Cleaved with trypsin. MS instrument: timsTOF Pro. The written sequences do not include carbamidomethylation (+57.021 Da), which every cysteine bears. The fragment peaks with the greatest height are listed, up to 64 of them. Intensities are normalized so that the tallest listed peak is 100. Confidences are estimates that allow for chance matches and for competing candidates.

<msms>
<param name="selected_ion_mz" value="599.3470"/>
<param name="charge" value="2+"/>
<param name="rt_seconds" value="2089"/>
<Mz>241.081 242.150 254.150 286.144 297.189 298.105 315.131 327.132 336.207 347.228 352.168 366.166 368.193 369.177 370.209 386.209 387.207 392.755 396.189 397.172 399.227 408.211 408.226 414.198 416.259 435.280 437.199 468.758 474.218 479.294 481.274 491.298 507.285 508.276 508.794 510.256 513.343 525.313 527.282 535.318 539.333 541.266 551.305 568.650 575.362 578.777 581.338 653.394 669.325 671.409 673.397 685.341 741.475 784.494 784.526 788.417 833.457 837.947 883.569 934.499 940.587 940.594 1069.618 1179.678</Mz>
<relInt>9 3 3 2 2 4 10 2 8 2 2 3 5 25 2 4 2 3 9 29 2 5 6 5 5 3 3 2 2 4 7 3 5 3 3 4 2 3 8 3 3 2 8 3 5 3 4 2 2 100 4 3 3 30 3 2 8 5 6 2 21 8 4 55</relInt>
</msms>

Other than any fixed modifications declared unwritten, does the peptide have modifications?
No, nothing to report.

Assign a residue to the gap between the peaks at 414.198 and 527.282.
Observed 113.084, residue mass 113.084, matched to leucine or isoleucine (L/I).

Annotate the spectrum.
{"347.23": "y3", "671.41": "y7", "336.21": "y7 2+", "784.49": "y8", "392.76": "y8 2+", "883.57": "y9", "940.59": "y10", "1069.62": "y11", "535.32": "y11 2+", "315.13": "b3", "414.20": "b4", "527.28": "b5", "653.39": "y7-H2O", "241.08": "b2-NH3", "298.11": "b3-NH3", "396.19": "b4-H2O", "397.17": "b4-NH3", "510.26": "b5-NH3", "833.46": "b9-H2O", "934.50": "b10-H2O", "399.23": "internal EGVL"}

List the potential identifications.
#1 QEGVLPGGLTVK, probability 0.99

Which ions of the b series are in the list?
b3, b4 and b5.